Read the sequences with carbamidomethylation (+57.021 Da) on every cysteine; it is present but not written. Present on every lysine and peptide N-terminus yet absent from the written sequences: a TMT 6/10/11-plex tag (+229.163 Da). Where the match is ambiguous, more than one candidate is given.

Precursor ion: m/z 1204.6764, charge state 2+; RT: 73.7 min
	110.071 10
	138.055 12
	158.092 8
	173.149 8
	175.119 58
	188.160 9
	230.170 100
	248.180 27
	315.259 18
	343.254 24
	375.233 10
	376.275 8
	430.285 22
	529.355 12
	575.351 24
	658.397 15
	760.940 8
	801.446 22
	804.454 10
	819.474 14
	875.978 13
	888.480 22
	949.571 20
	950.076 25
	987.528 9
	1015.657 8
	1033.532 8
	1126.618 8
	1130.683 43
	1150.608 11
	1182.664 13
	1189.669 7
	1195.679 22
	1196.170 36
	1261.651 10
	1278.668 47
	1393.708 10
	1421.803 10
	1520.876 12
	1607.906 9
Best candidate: LSVEKDQYVSPETVTVR, 99%
Mods: only the fixed ones | Formula: C101[13C]8H180N24[15N]2O34 | Monoisotopic mass: 2407.3364 Da | Mass error: +0.8 ppm | Intensity explained: 77% | Cleavages seen: 13 of 16 | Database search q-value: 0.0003 | Protein match: Sushi domain-containing protein (G3N0S9) | Neutral mass: 2407.338 Da | Order taken from the database: P11-E12, T13-V14, T15-V16
What each peak is:
m/z 158.092: y1-NH3
m/z 175.119: y1
m/z 230.170: tag ion
m/z 315.259: a1
m/z 343.254: b1
m/z 375.233: y3
m/z 430.285: b2
m/z 529.355: b3
m/z 575.351: y5
m/z 658.397: b4
m/z 760.940: b9 2+
m/z 801.446: y7
m/z 804.454: b10 2+
m/z 875.978: y13 2+
m/z 888.480: y8
m/z 1015.657: b5
m/z 1130.683: b6
m/z 1150.608: y10
m/z 1195.679: precursor-H2O 2+
m/z 1196.170: precursor-NH3 2+
m/z 1261.651: y11-NH3
m/z 1278.668: y11
m/z 1393.708: y12
m/z 1421.803: b8
m/z 1520.876: b9
m/z 1607.906: b10

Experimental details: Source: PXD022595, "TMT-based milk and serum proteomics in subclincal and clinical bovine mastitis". Organism: Bos taurus. Recorded for this sample: material: serum. The protein sample was treated with trypsin for digestion. The peptides were measured on Q Exactive.